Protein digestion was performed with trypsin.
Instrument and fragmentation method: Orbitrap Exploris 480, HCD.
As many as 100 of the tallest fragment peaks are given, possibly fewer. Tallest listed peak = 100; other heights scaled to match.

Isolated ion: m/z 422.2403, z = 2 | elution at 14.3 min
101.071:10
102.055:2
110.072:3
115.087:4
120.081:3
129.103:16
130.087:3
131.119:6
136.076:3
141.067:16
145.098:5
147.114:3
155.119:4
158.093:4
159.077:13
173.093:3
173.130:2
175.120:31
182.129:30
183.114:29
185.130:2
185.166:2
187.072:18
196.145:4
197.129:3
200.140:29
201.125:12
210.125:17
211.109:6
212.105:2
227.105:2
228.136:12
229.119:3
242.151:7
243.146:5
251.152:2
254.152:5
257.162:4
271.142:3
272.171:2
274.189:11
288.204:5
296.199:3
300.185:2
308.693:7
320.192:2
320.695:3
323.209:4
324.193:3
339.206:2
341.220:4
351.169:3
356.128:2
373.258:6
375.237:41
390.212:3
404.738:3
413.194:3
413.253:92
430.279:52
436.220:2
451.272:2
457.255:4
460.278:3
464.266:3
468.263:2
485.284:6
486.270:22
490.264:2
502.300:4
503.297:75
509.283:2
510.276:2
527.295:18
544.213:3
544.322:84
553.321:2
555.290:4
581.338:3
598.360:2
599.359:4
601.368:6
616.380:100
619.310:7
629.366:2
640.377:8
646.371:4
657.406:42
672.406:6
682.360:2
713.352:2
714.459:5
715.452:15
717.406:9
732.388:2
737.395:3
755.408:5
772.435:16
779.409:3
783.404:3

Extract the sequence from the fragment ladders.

The precursor m/z of 422.2403 at charge 2+ translates to a neutral mass of 842.466 Da.

y ladder, starting at 19.018 for water plus a proton, read from the C-terminus:
y1 175.120: +156.102 = R
y2 274.189: +99.069 = V
y3 373.258: +99.069 = V
y4 430.279: +57.021 = G
y5 544.322: +114.043 = N
y6 657.406: +113.084 = L/I
y7 772.435: +115.029 = D
What is left from the last y ion to MH+: 71.04 = A

The matching peptide is ADLNGVVR; 842.461 Da is its calculated mass. The ladders do not distinguish L from I.

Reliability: 99%
Ion assignments:
175.120	y1+
274.189	y2+
373.258	y3+
430.279	y4+
544.322	y5+
657.406	y6+
772.435	y7+
187.072	b2+
158.093	y1-NH3+
257.162	y2-NH3+
413.253	y4-NH3+
527.295	y5-NH3+
640.377	y6-NH3+
320.695	y6-NH3++
755.408	y7-NH3+
159.077	a2+
271.142	int NGV
Probably co-isolated: QVIQSLR, 2+, precursor 422.26. Ions: b2+ 228.136, y2+ 288.204, b3+ 341.220, y3+ 375.237, y4+ 503.297, y5+ 616.380, y6+ 715.452